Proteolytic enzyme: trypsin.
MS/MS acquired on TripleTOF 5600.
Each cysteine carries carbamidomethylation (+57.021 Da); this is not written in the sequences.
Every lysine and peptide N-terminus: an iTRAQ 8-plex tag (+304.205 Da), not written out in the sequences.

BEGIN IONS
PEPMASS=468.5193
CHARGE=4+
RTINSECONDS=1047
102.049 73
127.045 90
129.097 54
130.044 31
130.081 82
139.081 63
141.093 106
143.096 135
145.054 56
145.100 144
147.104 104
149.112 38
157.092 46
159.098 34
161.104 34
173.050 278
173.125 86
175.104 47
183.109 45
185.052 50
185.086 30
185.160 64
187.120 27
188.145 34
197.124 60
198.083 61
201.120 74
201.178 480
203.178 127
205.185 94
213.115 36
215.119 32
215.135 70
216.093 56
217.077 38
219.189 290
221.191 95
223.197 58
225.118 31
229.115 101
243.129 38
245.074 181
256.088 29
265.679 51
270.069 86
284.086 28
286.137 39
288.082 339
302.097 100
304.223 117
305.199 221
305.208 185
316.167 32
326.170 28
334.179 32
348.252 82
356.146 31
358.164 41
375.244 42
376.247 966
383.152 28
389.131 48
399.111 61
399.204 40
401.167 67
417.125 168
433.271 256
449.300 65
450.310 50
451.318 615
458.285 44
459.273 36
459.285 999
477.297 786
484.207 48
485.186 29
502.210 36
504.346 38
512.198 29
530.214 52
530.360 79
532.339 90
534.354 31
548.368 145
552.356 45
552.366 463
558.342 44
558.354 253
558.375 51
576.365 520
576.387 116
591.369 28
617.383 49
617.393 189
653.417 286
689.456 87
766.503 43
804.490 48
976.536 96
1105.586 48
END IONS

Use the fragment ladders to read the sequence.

Precursor m/z = 468.5193, charge = 4+, neutral mass = 1870.048 Da.

Reading the y ions from the C-terminus, with water plus a proton (19.018) as the start:
y1 451.318: +432.300 = K(+304.21)
y2 552.366: +101.048 = T
y3 653.417: +101.051 = T
y4 766.503: +113.086 = L/I
Step from the last y ion to MH+: 1104.55 = a gap (residues unknown)

From a start of one proton (1.007), the b ions read from the N-terminal end:
b1 376.247: +375.240 = A with the terminal +304.21
b2 477.297: +101.050 = T
b3 576.365: +99.068 = V
b4 689.456: +113.091 = L/I
b5 804.490: +115.034 = D
b7 976.536: +172.046 = tentatively D + G, order unknown
b8 1105.586: +129.050 = E

Partial sequence: ATVLD[gap 172.046]ELTTK. Any L could be I.

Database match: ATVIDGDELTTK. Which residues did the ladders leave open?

172.046 = GD (calculated 172.048)
The peptide's calculated mass is 1870.051 Da.

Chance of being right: 99%
Ions assigned:
ion	m/z
int GDE	302.097
a1+	348.252
int DEL	358.164
y4-NH3++	375.244
b1+	376.247
int IDGD	401.167
int DGDE	417.125
a2+	449.300
y1+	451.318
b2-H2O+	459.285
b2+	477.297
y2-H2O+	534.354
a3+	548.368
y2+	552.366
b3-H2O+	558.354
b3+	576.365
y3+	653.417
b4+	689.456
y4+	766.503
b5+	804.490
b7+	976.536
b8+	1105.586